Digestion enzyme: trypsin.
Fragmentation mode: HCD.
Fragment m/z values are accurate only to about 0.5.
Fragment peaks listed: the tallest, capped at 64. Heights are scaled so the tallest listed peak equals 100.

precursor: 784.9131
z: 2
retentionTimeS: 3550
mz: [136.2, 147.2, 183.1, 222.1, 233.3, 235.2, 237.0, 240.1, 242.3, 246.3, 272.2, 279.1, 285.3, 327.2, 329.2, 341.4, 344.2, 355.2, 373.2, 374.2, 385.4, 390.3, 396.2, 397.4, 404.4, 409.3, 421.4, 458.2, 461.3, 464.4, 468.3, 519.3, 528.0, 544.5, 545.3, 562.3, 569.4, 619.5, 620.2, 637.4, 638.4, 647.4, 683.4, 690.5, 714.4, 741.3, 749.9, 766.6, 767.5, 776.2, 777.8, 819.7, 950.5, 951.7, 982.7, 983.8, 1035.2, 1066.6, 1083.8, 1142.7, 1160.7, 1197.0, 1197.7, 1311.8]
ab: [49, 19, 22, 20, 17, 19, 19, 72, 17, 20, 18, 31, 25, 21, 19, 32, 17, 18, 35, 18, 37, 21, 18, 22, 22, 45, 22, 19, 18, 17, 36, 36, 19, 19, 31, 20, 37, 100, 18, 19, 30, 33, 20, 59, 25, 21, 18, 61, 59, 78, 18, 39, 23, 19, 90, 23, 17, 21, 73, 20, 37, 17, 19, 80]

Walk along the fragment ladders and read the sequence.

For precursor m/z 784.9131 and charge 2+: neutral mass 1567.812 Da.

y series | from C-terminus | start H2O + H+ (19.018):
y1 147.2: +128.2 = K/Q
y2 246.3: +99.1 = V
y3 409.3: +163.0 = Y
y5 619.5: +210.2 = a gap, perhaps L/I + P
y6 690.5: +71.0 = A
y7 819.7: +129.2 = E
y8 982.7: +163.0 = Y
y9 1083.8: +101.1 = T
y11 1311.8: +228.0 = a gap, perhaps D + L/I, or E + V, or M + P, or N + N
From: last y ion; to: whole peptide (MH+); difference: 257.0 = a gap, perhaps A + W, or C(+57.02) + P, or E + K/Q, or R + T

b-ion series, N-terminus onward, starting at 1.007 (a proton):
b ion 373.2: +372.2 = a gap consistent with W + W
b ion 950.5: +577.3 = an unread stretch
b ion 1160.7: +210.2 = a gap, perhaps L/I + P
Beyond the last b ion, up to the whole peptide (MH+, less water): 390.1 = an unread stretch

Between the cleavages of b 373.2 and y 1311.8, by the precursor mass: 115.2 = D
Between the cleavages of b 373.2 and y 1083.8, by the precursor mass: 112.8 = L/I

What the steps support is <257.0>DLTYEA<210.2>YV(K/Q); they leave the rest open. Each L may be isoleucine.

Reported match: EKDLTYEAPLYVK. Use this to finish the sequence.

Gap 257.0 -> EK (257.138)
Gap 210.2 -> PL (210.137)
Total: 1567.813 Da calculated, 1567.812 Da from the precursor.

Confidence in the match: very strong, 99%
Fragment matches: 136.2 = imm(Y); 147.2 = y1; 246.3 = y2; 355.2 = b3-H2O; 373.2 = b3; 409.3 = y3; 468.3 = b4-H2O; 569.4 = b5-H2O; 619.5 = y5; 690.5 = y6; 776.2 = parent-H2O++; 819.7 = y7; 950.5 = b8; 982.7 = y8; 983.8 = y8 isotope; 1066.6 = y9-NH3; 1083.8 = y9; 1142.7 = b10-H2O; 1160.7 = b10; 1311.8 = y11